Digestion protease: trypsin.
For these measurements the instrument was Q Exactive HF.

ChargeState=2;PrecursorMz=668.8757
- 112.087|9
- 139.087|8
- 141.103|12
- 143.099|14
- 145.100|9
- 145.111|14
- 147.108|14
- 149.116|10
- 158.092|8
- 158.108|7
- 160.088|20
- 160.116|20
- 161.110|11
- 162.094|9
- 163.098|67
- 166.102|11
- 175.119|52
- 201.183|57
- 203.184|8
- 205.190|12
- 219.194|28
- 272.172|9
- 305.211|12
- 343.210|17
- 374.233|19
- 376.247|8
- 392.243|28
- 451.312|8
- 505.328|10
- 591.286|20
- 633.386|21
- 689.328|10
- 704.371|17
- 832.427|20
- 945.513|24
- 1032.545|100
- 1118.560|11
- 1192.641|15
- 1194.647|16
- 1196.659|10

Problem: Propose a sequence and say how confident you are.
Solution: (itraq8)-SLQLGSSGQR [99%]

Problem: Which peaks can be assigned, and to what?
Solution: [(112.087, "imm R-NH3"), (158.092, "y1-NH3"), (175.119, "y1"), (305.211, "tag ion"), (392.243, "b1"), (505.328, "b2"), (591.286, "y6"), (633.386, "b3"), (704.371, "y7"), (832.427, "y8"), (945.513, "y9")]

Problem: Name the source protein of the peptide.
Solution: Keratin 5 (A0A3Q1HRK5), residues 38 to 47.

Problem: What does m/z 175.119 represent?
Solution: The signal at m/z 175.119 corresponds to y1, namely the last residue (R), charge 1+.